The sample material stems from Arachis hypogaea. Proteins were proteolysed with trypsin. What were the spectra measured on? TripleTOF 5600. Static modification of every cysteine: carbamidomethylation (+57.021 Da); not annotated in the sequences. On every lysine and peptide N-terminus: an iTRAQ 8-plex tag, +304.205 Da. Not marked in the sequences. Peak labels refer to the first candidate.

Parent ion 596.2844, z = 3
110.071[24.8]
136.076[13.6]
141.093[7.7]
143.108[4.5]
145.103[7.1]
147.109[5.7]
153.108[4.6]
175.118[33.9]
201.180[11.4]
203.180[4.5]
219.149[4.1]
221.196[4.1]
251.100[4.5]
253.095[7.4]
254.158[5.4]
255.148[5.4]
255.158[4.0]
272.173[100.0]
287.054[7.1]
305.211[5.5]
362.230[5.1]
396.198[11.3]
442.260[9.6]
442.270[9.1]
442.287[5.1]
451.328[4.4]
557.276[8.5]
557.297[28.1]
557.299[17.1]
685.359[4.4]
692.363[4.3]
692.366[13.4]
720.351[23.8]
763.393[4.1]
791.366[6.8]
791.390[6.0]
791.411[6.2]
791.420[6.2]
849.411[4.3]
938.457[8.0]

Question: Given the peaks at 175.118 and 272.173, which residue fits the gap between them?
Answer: The residue matching the gap of 97.055 is proline (P), residue mass 97.053.

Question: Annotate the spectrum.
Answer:
175.12	y1
272.17	y2
849.41	y7
442.27	b1
557.30	b2
720.35	b3
791.39	b4
396.20	b4^2
938.46	b5
254.16	y2-18
255.15	y2-17
692.37	a3
763.39	a4
110.07	immonium H
136.08	immonium Y
305.21	tag ion

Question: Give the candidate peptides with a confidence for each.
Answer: HDYAFVEFSDPR
Estimated probability: 0.99

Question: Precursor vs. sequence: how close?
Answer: The calculated value is m/z 596.2949, and the resulting error is -17.6 ppm.